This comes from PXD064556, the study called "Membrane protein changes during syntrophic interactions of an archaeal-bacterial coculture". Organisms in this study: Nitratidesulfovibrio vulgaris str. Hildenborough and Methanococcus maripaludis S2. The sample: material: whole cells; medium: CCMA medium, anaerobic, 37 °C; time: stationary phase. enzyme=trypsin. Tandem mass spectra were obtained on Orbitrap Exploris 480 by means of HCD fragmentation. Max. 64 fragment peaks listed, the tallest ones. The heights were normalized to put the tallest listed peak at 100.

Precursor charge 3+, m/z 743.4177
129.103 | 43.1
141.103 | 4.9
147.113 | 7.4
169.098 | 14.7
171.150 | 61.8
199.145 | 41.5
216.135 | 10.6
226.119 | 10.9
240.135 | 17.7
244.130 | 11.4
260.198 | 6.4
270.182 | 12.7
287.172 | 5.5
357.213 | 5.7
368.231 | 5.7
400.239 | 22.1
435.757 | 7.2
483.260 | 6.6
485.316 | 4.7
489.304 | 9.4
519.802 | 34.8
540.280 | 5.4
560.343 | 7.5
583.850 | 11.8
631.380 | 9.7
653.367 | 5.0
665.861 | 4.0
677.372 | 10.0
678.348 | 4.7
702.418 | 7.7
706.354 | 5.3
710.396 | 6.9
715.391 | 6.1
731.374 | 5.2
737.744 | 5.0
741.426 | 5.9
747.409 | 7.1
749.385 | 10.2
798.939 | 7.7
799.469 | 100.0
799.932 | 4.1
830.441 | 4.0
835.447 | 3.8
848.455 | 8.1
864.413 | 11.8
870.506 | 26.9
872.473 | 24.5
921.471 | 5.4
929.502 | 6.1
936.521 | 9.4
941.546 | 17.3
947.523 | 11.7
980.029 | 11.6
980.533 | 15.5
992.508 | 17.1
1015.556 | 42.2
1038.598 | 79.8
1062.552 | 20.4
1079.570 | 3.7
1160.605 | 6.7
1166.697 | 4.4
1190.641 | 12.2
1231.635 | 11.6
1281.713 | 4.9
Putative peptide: VVASKFDTVDKPAAPAAATQLK
Estimated confidence: secure, 99%
Modified residues: none
Molecular formula: C100H166N26O31
Calculated mass: 2227.2212 Da
Mass error: +4.5 ppm
Share of listed intensity explained: 88%
Bonds covered: 20 of 21
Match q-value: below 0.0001
From protein: S-layer protein (slp, Q6M088)
Taxon: Methanococcus maripaludis
Order not shown by the fragments: T19-Q20
Peak labels:
129.103 | 43.1 [y1-H2O]
141.103 | 4.9 [PA-CO internal]
147.113 | 7.4 [y1]
169.098 | 14.7 [PA internal]
171.150 | 61.8 [a2]
199.145 | 41.5 [b2]
216.135 | 10.6 [SK internal]
226.119 | 10.9 [none]
240.135 | 17.7 [PAA internal]
244.130 | 11.4 [DK internal]
260.198 | 6.4 [y2]
270.182 | 12.7 [b3]
287.172 | 5.5 [ASK internal]
357.213 | 5.7 [b4]
368.231 | 5.7 [KPAA internal]
400.239 | 22.1 [y8++]
435.757 | 7.2 [y9++]
483.260 | 6.6 [none]
485.316 | 4.7 [b5]
489.304 | 9.4 [y4]
519.802 | 34.8 [y11++]
540.280 | 5.4 [PAAATQ internal]
560.343 | 7.5 [y5]
583.850 | 11.8 [y12++]
631.380 | 9.7 [y6]
653.367 | 5.0 [none]
665.861 | 4.0 [none]
677.372 | 10.0 [y20+++]
678.348 | 4.7 [none]
702.418 | 7.7 [y7]
706.354 | 5.3 [none]
710.396 | 6.9 [y21+++]
715.391 | 6.1 [b14++]
731.374 | 5.2 [none]
737.744 | 5.0 [precursor-NH3+++]
741.426 | 5.9 [y15++]
747.409 | 7.1 [b7]
749.385 | 10.2 [none]
798.939 | 7.7 [y16++]
799.469 | 100.0 [y8]
799.932 | 4.1 [none]
830.441 | 4.0 [b8-H2O]
835.447 | 3.8 [none]
848.455 | 8.1 [b8]
864.413 | 11.8 [none]
870.506 | 26.9 [y9]
872.473 | 24.5 [y17++]
921.471 | 5.4 [none]
929.502 | 6.1 [b9-H2O]
936.521 | 9.4 [y18++]
941.546 | 17.3 [y10]
947.523 | 11.7 [b9]
980.029 | 11.6 [y19++]
980.533 | 15.5 [y19++ 13C]
992.508 | 17.1 [none]
1015.556 | 42.2 [y20++]
1038.598 | 79.8 [y11]
1062.552 | 20.4 [b10]
1079.570 | 3.7 [none]
1160.605 | 6.7 [none]
1166.697 | 4.4 [y12]
1190.641 | 12.2 [b11]
1231.635 | 11.6 [none]
1281.713 | 4.9 [y13]